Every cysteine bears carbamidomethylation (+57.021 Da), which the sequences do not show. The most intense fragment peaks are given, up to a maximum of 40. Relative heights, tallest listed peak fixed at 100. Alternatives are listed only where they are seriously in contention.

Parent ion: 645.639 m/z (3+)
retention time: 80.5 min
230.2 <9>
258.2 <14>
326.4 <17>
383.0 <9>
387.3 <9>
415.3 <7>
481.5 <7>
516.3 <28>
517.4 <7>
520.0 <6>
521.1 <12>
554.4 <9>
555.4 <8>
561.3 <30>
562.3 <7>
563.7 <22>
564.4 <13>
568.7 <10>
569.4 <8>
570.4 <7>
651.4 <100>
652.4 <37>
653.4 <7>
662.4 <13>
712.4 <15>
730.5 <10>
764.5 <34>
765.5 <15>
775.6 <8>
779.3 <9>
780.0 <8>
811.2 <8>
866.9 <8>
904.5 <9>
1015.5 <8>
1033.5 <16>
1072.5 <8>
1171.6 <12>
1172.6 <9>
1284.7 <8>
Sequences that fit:
* MAETHPYNQVIPYTDR	90%
Mods: none
Chemical formula: C85H127N23O27S
Monoisotopic mass: 1933.8992 Da
Matched intensity: 47%
Bond coverage: 5 of 15
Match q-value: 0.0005
Protein match: NADH-quinone oxidoreductase subunit C/D (nuoC, Q6MIR5)
Order not fixed by the main ion series: M1-A2, E3-Q9, Y13-R16
Marked peaks:
326.4,y(5)^2+
383.0,y(6)^2+
415.3,b(4)-H2O
554.4,y(4)
651.4,y(5)
652.4,y(5) M+1
764.5,y(6)
765.5,y(6) M+1
866.9,y(14)^2+
1072.5,b(9)
1171.6,b(10)
1172.6,b(10) M+1
1284.7,b(11)

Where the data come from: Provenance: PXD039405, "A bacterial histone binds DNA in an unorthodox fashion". Sample conditions: organism: Bdellovibrio bacteriovorus; material: cells; extract: sucrose gradient top fraction (soluble cytosolic proteins); method: LTQ Orbitrap Velos, CID, 120 min stepped gradient. The proteins were cleaved with trypsin. The technique used to fragment the peptides was CID. Fragments were measured at unit resolution, so match them within 0.5 m/z.